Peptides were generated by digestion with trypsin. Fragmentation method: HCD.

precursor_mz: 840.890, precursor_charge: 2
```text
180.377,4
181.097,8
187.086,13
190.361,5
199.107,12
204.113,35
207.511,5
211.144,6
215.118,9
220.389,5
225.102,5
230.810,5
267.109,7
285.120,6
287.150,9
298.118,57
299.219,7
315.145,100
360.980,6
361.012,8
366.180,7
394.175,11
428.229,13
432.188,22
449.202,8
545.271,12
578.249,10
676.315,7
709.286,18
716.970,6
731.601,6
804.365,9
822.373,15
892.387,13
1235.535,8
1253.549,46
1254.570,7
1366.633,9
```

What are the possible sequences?
1. WQLPTYSEMLFEH	very strong

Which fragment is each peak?
181.097 → internal PT-H2O
199.107 → internal PT
211.144 → internal LP
267.109 → y2-H2O
285.120 → y2
287.150 → a2
298.118 → b2-NH3
315.145 → b2
394.175 → y6-H2O²⁺
428.229 → b3
432.188 → y3
449.202 → internal PTYS
545.271 → y4
578.249 → internal PTYSE
676.315 → y5
709.286 → internal PTYSEM
892.387 → y7
1235.535 → y10-H2O
1253.549 → y10
1366.633 → y11